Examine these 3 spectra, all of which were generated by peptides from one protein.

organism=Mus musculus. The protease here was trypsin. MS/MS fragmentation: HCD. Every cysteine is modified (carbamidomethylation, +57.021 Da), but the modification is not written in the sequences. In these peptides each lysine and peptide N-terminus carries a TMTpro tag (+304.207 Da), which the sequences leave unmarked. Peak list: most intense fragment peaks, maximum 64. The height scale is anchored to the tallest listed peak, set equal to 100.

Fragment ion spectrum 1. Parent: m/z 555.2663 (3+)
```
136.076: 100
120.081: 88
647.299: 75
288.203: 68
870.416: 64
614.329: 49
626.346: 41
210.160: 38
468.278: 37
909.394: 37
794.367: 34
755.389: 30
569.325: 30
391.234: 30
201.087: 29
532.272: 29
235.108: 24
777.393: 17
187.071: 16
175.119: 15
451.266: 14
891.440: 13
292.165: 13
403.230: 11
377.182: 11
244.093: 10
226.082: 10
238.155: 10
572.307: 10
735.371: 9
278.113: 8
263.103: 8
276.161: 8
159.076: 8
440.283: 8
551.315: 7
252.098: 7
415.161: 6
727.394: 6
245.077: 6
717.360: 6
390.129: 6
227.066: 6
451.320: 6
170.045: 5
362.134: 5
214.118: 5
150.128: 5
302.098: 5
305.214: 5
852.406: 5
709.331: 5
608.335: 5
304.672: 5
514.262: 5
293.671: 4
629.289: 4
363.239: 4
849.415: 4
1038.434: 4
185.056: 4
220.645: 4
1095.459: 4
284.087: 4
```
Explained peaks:
175.12 y(1) +R
288.20 y(2) +L
403.23 y(3) +D
532.27 y(4) +E
647.30 y(5) +D
794.37 y(6) +F
909.39 y(7) +D
1038.43 y(8) +E
1095.46 y(9) +G
468.28 b(1) +Y
569.33 b(2) +T
626.35 b(3) +G
755.39 b(4) +E
870.42 b(5) +D
514.26 y(4)-H2O
629.29 y(5)-H2O
551.32 b(2)-H2O
608.34 b(3)-H2O
852.41 b(5)-H2O
440.28 a(1)
727.39 a(4)
159.08 int TG
187.07 int GE
227.07 int ED-H2O
235.11 int DF-CO
245.08 int ED
263.10 int DF
284.09 int GED-H2O
302.10 int GED
120.08 immonium F
136.08 immonium Y
305.21 whole tag
ID: YTGEDFDEDLR
Confidence: 99%

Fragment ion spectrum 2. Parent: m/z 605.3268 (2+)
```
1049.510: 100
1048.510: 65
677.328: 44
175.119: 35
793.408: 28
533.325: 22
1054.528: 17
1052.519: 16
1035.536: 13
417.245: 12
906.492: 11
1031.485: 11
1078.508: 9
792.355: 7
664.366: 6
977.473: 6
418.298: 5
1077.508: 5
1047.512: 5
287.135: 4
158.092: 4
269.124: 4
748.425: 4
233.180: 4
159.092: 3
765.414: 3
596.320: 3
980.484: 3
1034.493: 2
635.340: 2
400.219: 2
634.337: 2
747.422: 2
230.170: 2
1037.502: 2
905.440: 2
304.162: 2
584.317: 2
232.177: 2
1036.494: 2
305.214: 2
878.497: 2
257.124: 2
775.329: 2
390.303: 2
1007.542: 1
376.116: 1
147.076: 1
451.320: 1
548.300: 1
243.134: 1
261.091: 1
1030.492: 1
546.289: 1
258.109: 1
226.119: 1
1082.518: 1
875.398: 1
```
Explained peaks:
175.12 y(1) +R
304.16 y(2) +E
417.25 y(3) +I
546.29 y(4) +E
677.33 y(5) +M
792.36 y(6) +D
418.30 b(1) +L
533.33 b(2) +D
664.37 b(3) +M
793.41 b(4) +E
906.49 b(5) +I
1035.54 b(6) +E
158.09 y(1)-NH3
287.14 y(2)-NH3
400.22 y(3)-NH3
775.33 y(6)-NH3
390.30 a(1)
765.41 a(4)
878.50 a(5)
1007.54 a(6)
596.32 p-H2O++
243.13 int EI
261.09 int ME
376.12 int DME
305.21 whole tag
ID: LDMEIER
Confidence: 99%

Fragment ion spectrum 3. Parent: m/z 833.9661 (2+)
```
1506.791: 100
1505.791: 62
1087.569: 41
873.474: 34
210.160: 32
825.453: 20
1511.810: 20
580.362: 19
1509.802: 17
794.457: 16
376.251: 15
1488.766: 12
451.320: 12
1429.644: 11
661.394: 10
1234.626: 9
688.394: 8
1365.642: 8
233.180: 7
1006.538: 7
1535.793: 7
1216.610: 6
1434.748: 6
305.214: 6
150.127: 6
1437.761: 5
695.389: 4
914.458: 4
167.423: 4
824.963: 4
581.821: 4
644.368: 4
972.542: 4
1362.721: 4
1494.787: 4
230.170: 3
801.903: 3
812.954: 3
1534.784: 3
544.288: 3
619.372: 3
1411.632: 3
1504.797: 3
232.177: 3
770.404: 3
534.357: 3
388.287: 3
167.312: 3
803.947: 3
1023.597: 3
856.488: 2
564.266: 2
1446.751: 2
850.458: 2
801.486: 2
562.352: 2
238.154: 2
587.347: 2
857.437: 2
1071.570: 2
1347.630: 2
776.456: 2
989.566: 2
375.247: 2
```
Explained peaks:
451.32 y(1) +K
580.36 y(2) +E
695.39 y(3) +D
794.46 y(4) +V
1006.54 y(6) +PD
581.82 y(7)++ +R
376.25 b(1) +A
661.39 b(3) +ER
873.47 b(5) +PD
972.54 b(6) +V
1087.57 b(7) +D
544.29 b(7)++
1216.61 b(8) +E
562.35 y(2)-H2O
644.37 b(3)-NH3
824.96 p-H2O++
825.45 p-NH3++
305.21 whole tag
ID: AERPDVDEK
Confidence: 99%

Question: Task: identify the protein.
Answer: Cytoplasmic dynein 1 heavy chain 1 (Dync1h1, Q9JHU4).